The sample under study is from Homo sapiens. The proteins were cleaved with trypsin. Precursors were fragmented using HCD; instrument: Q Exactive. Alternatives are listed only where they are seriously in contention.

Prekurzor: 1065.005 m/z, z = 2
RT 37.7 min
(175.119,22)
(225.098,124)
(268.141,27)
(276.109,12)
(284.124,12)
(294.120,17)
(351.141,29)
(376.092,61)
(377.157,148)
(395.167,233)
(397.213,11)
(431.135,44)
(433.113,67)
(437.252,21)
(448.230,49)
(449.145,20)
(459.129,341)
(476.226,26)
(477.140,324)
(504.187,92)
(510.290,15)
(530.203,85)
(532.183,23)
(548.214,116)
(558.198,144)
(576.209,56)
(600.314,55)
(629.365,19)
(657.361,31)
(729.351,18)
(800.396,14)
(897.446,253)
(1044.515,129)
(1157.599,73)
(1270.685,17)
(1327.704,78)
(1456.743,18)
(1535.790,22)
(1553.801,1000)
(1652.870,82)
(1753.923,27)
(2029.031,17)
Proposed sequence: HSC[+47.9847]TVPEGLLFPAEYYVR
How sure: 90%
PTMs: trioxidation on C3
Molecular formula: C96H141N23O30S
Monoisotopic mass: 2127.9935 Da
Intensity explained: 77%
Protein match: Partner and localizer of BRCA2 (PALB2, Q86YC2)
Taxon: Homo sapiens
Stretches of unproven order: H1-S2, Y16-V17
Annotation:
mz,ion
175.119,y1
437.252,y3
600.314,y4
729.351,y5
800.396,y6
897.446,y7
1044.515,y8
1157.599,y9
1270.685,y10
1327.704,y11
1456.743,y12
1553.801,y13
1652.870,y14
1753.923,y15
225.098,b2
376.092,b3
477.140,b4
576.209,b5
1535.790,y13-H2O
459.129,b4-H2O
558.198,b5-H2O
449.145,a4
548.214,a5
284.124,PEG internal
510.290,PEGLL internal
657.361,PEGLLF internal